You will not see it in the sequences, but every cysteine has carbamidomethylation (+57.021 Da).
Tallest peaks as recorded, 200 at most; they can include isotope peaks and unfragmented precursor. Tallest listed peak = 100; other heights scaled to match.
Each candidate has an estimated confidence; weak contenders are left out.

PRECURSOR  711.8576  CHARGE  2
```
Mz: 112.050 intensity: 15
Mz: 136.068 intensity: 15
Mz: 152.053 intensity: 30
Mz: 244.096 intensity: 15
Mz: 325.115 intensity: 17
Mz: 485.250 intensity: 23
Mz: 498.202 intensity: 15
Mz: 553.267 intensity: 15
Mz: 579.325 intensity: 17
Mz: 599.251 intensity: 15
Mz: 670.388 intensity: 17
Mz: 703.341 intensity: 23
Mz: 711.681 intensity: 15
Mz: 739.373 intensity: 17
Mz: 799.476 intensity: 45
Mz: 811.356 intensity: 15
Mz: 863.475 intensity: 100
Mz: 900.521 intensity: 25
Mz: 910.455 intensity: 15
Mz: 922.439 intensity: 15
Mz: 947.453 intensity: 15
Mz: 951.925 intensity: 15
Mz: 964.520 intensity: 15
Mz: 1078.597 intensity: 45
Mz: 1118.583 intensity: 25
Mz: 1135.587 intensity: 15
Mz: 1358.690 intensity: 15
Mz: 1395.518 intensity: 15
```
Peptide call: DATGNTPFM(ox)LIAR [90%]
Mods: oxidation on M9
Calculated monoisotopic mass: 1421.6973 Da
Explained intensity: 28%
Bond coverage: 3 of 12
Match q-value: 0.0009
Organism: Escherichia coli
Explained peaks: 703.341 (precursor-NH3^2), 863.475 (y7), 964.520 (y8), 1118.583 (y10-NH3), 1135.587 (y10)

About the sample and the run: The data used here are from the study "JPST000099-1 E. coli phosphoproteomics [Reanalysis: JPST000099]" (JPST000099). Sample species: Escherichia coli. Proteolysis was carried out with trypsin. Source instrument: TripleTOF 5600.